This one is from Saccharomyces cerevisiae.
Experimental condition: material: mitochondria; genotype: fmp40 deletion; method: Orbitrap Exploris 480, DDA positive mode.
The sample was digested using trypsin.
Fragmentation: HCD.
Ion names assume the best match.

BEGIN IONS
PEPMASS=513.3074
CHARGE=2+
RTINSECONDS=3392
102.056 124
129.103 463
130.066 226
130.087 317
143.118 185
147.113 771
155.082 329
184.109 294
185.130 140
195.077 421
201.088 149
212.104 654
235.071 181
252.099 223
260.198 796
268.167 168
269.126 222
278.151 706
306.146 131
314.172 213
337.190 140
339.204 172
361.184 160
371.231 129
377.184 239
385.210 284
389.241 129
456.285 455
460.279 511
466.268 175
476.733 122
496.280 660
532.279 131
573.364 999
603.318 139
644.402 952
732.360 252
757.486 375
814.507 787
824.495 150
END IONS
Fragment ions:
102.06  imm E
129.10  y1-18
130.09  y1-17
147.11  y1
155.08  internal PG
184.11  a2
185.13  internal LA
195.08  b2-17
201.09  internal AE
212.10  b2
252.10  b3-17
260.20  y2
268.17  internal PGL
269.13  b3
314.17  internal IAE
339.20  internal PGLA
371.23  y3-18
385.21  internal AIAE
389.24  y3
456.29  y9(2+)
460.28  y4
573.36  y5
644.40  y6
757.49  y7
814.51  y8
Best candidate: NPGLAIAEIK, firm, 99%
Mods: none
Calculated monoisotopic mass: 1024.5917 Da
Share of listed intensity explained: 74%
Bonds covered: 9 of 9
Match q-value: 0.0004
Cleavage: one end was not made by the enzyme
Order not shown by the fragments: none